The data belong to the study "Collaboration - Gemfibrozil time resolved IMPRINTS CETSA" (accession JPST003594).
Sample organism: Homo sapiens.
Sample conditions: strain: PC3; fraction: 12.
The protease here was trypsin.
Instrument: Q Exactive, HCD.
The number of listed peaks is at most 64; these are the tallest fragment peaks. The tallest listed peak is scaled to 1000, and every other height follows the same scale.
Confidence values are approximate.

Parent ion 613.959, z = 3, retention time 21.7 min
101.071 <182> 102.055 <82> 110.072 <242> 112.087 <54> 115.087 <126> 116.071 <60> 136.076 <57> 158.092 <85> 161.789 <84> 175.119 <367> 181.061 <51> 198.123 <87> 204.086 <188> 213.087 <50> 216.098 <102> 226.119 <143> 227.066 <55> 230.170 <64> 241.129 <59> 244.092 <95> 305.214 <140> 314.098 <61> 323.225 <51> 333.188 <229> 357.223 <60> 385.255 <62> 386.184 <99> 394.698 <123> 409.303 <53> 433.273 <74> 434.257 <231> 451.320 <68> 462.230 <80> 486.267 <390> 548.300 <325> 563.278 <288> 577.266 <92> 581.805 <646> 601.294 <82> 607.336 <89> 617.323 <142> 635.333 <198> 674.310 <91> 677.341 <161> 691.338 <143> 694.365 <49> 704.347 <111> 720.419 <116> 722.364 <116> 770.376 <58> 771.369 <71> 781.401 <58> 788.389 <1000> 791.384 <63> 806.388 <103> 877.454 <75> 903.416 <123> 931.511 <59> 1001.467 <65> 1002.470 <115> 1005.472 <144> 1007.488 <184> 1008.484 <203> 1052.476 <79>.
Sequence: (tmtpro)-ENSSSQDPQTEGTR
Certainty: 99%
Modifications: a TMTpro tag on the N-terminus; Chemical formula: C66[13C]7H119N21[15N]2O32; Monoisotopic mass: 1838.8567 Da; Cleavages seen: 11 of 13; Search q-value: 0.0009; Protein match: Poliovirus receptor (PVR, P15151); Neutral mass: 1838.855 Da; Order not fixed by the main ion series: S5-Q6, G12-T13
Matched peaks:
101.071 <182>[immonium Q] 102.055 <82>[immonium E] 110.072 <242>[n/a] 112.087 <54>[immonium R-NH3] 115.087 <126>[n/a] 116.071 <60>[n/a] 136.076 <57>[n/a] 158.092 <85>[y_1-NH3] 161.789 <84>[n/a] 175.119 <367>[y_1] 181.061 <51>[n/a] 198.123 <87>[internal PQ-CO] 204.086 <188>[n/a] 213.087 <50>[internal DP] 216.098 <102>[internal SQ] 226.119 <143>[internal PQ] 227.066 <55>[n/a] 230.170 <64>[n/a] 241.129 <59>[n/a] 244.092 <95>[internal QD] 305.214 <140>[cleaved tag] 314.098 <61>[n/a] 323.225 <51>[n/a] 333.188 <229>[y_3] 357.223 <60>[n/a] 385.255 <62>[n/a] 386.184 <99>[y_7-NH3²⁺] 394.698 <123>[y_7²⁺] 409.303 <53>[n/a] 433.273 <74>[n/a] 434.257 <231>[b_1] 451.320 <68>[n/a] 462.230 <80>[y_4] 486.267 <390>[n/a] 548.300 <325>[b_2] 563.278 <288>[y_5] 577.266 <92>[n/a] 581.805 <646>[n/a] 601.294 <82>[n/a] 607.336 <89>[a_3] 617.323 <142>[b_3-H2O] 635.333 <198>[b_3] 674.310 <91>[y_6-NH3] 677.341 <161>[n/a] 691.338 <143>[y_6] 694.365 <49>[a_4] 704.347 <111>[b_4-H2O] 720.419 <116>[n/a] 722.364 <116>[b_4] 770.376 <58>[y_7-H2O] 771.369 <71>[y_7-NH3] 781.401 <58>[n/a] 788.389 <1000>[y_7] 791.384 <63>[b_5-H2O] 806.388 <103>[n/a] 877.454 <75>[n/a] 903.416 <123>[y_8] 931.511 <59>[n/a] 1001.467 <65>[n/a] 1002.470 <115>[n/a] 1005.472 <144>[n/a] 1007.488 <184>[n/a] 1008.484 <203>[n/a] 1052.476 <79>[b_7].